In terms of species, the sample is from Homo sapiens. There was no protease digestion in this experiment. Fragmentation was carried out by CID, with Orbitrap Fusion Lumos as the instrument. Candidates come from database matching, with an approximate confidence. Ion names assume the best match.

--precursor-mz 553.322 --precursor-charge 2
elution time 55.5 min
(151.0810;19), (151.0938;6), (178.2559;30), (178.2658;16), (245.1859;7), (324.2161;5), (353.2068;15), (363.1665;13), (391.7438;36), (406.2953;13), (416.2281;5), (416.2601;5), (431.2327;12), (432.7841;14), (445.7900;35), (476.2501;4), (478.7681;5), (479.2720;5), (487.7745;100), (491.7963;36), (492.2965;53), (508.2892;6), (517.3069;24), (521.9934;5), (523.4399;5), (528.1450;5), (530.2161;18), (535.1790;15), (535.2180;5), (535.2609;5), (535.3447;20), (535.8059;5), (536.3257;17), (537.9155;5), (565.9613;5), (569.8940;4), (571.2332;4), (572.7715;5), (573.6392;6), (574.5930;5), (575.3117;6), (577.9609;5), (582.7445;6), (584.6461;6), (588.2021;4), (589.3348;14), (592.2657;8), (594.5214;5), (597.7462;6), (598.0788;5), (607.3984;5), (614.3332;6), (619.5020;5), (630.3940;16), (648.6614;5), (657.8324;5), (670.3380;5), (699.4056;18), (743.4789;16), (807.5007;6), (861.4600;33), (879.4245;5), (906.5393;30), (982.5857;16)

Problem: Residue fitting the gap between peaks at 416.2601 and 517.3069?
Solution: The separation is 101.0468, consistent with threonine (T) at residue mass 101.0477.

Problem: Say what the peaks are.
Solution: 416.2601 (y3 +QRI); 517.3069 (y4 +T); 630.3940 (y5 +I); 743.4789 (y6 +L); 906.5393 (y7 +Y); 363.1665 (b3 +AQY); 476.2501 (b4 +L); 589.3348 (b5 +I); 487.7745 (b8++ +TQR); 478.7681 (b8-H2O++); 479.2720 (b8-H2O++ isotope)

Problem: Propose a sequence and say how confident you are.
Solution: AQYLITQRI 99%

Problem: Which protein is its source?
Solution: RNA-binding protein Nova-1 (NOVA1, P51513), residues 484 to 492.

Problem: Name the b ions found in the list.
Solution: b3, b4, b5 and b8.

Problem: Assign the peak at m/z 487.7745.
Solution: The ion b8++ gives the peak at m/z 487.7745; it corresponds to the first 8 residues (AQYLITQR), charge 2+.